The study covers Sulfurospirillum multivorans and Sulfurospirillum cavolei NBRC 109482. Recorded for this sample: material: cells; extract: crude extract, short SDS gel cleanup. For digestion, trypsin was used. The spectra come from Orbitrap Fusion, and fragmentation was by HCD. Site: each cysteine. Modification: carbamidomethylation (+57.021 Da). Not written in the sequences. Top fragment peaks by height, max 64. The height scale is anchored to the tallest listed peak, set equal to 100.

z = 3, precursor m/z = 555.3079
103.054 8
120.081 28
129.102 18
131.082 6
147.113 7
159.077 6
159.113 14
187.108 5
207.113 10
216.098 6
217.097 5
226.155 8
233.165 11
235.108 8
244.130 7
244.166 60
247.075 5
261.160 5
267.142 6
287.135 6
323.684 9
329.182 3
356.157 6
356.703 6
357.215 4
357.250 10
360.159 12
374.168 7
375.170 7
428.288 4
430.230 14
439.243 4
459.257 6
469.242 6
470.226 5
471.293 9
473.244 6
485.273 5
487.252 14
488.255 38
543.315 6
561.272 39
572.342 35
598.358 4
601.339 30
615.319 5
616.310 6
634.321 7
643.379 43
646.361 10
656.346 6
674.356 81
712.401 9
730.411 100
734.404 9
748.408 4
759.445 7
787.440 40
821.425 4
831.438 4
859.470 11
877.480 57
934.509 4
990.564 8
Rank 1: SVKDMILFSATNLPK (99%)
PTMs: none | Elemental formula: C75H126N18O22S | Mass error: +0.2 ppm | Share of listed intensity explained: 84% | Protein match: Fumarate hydratase class I / tartrate dehydratase, alpha subunit (SMUL_1680, A0AA86ANP5) | Species: Sulfurospirillum multivorans | Neutral mass: 1662.902 Da
Peak assignments:
730.41,y7
674.36,b6
244.17,y2
877.48,y8
643.38,y6
787.44,b7
561.27,b5
488.26,int. KDMI
572.34,y5
120.08,Imm-F
129.10,y1-H2O
159.11,a2
430.23,b4
360.16,int. DMI
859.47,y8-H2O
233.17,int. LF-CO
207.11,int. FS-CO
357.25,y3
646.36,a6
471.29,y4
712.40,y7-H2O
235.11,int. FS
226.16,y2-H2O
990.56,y9
375.17,int. KDM
147.11,y1
244.13,int. KD
374.17,int. SATN
759.45,a7
216.10,int. TN
473.24,int. DMIL
356.70,y7-H2O²⁺
656.35,b6-H2O
287.14,int. ATN
159.08,int. SA
131.08,int. SA-CO
187.11,b2
261.16,int. LF
247.08,int. DM
217.10,int. FS-H2O
439.24,y8²⁺
934.51,b8
329.18,int. TNL